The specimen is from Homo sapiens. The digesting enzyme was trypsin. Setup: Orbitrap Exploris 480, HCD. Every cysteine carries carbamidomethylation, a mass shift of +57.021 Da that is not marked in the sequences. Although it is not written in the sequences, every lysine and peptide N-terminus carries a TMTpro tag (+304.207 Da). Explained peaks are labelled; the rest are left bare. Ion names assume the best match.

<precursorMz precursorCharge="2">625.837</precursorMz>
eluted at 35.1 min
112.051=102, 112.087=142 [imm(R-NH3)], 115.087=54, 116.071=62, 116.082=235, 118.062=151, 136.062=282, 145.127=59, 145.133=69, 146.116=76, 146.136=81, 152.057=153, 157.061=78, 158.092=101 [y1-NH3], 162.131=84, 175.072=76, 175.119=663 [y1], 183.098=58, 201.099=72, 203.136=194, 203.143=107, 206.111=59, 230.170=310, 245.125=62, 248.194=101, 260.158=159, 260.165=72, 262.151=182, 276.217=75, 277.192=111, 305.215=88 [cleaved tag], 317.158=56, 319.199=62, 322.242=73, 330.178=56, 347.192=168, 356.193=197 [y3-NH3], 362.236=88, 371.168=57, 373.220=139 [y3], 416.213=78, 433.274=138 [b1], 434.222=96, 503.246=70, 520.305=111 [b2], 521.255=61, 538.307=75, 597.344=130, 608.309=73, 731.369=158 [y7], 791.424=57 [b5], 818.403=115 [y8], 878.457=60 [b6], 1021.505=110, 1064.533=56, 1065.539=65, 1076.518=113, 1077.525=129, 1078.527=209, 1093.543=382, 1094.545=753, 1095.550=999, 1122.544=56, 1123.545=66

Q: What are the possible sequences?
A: QSPSSSPTR
Estimated probability: 99%

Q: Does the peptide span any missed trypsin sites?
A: Missed cleavages: none.

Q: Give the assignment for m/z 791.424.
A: The identity of the m/z 791.424 peak is b5: the first 5 residues (QSPSS), charge 1+.

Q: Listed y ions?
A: y1, y3, y7 and y8.

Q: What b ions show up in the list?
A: b1, b2, b5 and b6.